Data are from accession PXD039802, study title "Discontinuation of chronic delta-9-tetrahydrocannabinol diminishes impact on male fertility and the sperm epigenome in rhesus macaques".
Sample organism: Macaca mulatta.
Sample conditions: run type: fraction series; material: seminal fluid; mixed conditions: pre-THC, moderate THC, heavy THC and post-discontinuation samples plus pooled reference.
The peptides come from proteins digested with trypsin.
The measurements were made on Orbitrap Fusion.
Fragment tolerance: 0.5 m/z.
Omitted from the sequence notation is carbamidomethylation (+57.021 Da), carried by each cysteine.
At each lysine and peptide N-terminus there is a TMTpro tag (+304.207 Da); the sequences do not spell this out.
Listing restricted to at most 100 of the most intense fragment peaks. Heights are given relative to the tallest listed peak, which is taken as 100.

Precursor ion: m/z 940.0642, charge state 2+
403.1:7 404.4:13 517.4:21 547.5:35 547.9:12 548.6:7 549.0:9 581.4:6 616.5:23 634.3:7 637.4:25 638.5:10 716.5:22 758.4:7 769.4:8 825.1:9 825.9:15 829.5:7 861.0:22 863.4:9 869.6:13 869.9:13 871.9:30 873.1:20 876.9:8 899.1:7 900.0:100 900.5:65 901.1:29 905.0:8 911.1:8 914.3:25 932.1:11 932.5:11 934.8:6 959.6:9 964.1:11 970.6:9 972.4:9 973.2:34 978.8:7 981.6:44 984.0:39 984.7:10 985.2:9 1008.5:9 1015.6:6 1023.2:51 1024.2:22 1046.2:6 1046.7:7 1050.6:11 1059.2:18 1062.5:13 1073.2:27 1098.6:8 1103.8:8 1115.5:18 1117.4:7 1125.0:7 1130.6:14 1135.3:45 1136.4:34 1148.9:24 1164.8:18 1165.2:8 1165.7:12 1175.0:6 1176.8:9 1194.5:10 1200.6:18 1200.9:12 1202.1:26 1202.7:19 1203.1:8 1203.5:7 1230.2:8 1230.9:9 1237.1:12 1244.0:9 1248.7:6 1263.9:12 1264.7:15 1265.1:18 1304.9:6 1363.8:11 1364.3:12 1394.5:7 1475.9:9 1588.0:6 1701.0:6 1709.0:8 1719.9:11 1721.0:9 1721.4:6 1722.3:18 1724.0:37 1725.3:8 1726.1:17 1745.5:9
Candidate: VIVVWNNIGEK
Match confidence: 0.90
Mods: only the fixed ones; Elemental formula: C75[13C]14H145N17[15N]4O22; Calculated monoisotopic mass: 1878.1224 Da; Error: -4.6 ppm; Backbone bonds with an ion: 6 of 10; Stretches of unproven order: W5-N6, N7-I8, G9-K11
Interpreted peaks: 404.4 = b1+, 517.4 = b2+, 616.5 = b3+, 637.4 = y3+, 638.5 = y3+ iso1, 1015.6 = b6+, 1164.8 = y7+, 1263.9 = y8+, 1475.9 = y10+